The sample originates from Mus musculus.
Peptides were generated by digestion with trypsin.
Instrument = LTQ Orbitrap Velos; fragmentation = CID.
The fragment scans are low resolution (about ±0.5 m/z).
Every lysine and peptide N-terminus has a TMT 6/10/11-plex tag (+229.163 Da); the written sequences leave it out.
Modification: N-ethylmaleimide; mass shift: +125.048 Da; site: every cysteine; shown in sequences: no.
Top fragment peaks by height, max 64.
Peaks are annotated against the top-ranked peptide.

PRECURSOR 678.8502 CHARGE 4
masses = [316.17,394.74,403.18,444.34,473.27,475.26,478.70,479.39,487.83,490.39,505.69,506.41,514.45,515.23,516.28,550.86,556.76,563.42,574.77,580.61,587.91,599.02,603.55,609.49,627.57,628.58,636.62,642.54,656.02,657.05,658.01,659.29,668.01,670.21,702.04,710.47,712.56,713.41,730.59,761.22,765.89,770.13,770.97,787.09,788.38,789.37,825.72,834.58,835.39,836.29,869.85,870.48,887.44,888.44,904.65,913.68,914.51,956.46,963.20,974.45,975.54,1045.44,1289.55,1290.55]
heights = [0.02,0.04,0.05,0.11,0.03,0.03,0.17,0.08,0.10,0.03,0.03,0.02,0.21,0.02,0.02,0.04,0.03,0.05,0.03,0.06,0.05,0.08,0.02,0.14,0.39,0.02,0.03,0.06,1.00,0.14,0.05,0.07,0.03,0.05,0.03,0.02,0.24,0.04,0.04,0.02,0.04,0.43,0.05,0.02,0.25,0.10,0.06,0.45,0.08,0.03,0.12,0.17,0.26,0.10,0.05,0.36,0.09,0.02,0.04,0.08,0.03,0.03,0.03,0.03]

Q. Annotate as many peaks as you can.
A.
  444.34 b7++
  473.27 b3
  487.83 b8++
  514.45 y2-H2O or b9-H2O++
  587.91 b10++
  609.49 y14+++
  627.57 y8++
  656.02 y9++
  659.29 b5
  702.04 b12++
  712.56 y10++
  770.13 y11++
  788.38 b6
  789.37 b6 isotope
  834.58 y12++
  869.85 y13++
  887.44 b7
  888.44 b7 isotope
  913.68 y14++
  956.46 b8-H2O
  963.20 y15++
  974.45 b8
  975.54 b8 isotope
  1045.44 b9
  1289.55 b11
  1290.55 b11 isotope

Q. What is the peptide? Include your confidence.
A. {"AATGEEVSAEDLGGADLHCRK": "99%"}

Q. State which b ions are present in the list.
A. b3, b5, b6, b7, b8, b9, b10, b11 and b12.